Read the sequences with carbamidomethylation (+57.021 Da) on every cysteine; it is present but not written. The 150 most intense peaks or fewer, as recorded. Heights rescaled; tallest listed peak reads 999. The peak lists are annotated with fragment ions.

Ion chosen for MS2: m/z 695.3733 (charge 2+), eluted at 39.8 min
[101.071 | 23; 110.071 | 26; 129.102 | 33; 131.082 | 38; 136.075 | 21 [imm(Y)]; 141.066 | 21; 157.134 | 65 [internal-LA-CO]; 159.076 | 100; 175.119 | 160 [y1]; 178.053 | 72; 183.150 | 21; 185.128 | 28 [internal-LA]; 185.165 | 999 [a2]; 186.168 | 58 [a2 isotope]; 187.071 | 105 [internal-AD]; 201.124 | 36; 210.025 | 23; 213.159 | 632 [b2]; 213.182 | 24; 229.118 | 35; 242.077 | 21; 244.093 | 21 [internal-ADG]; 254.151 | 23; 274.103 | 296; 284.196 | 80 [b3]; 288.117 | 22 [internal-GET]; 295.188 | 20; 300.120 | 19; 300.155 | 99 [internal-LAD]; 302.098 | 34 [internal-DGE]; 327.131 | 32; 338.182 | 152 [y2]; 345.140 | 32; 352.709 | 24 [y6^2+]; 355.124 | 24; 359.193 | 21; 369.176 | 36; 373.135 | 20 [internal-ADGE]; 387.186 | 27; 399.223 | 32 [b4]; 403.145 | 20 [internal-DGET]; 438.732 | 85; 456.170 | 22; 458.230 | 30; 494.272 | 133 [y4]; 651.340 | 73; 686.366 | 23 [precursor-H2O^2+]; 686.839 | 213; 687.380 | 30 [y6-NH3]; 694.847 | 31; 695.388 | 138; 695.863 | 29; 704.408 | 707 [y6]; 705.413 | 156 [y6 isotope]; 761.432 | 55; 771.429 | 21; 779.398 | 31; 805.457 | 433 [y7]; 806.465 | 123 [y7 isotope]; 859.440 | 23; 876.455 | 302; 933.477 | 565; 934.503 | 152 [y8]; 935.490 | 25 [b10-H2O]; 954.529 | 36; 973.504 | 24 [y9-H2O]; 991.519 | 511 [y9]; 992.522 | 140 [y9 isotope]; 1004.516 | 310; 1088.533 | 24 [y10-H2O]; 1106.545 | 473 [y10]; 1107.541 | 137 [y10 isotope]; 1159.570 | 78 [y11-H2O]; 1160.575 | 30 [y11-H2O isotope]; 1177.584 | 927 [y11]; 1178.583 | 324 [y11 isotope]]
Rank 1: VLADGETPIGVYR
Confidence: confident
PTMs: none | Molecular formula: C62H100N16O20 | Mass error: +1.5 ppm | Explained intensity: 70% | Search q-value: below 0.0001 | Precursor neutral mass: 1388.732 Da
Apparently also in the isolation window: SADLAGPGAFETVR, 2+, precursor 695.85. Ions: b2 159.076, b3 274.103, b4 387.186, y5 651.340, y7 779.398, y8 876.455, y9 933.477, y10 1004.516

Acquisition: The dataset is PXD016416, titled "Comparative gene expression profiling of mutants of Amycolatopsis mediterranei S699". Species sampled: Amycolatopsis mediterranei S699. Recorded for this sample: material: cells. The proteins were cleaved with trypsin. The spectra were recorded on Q Exactive.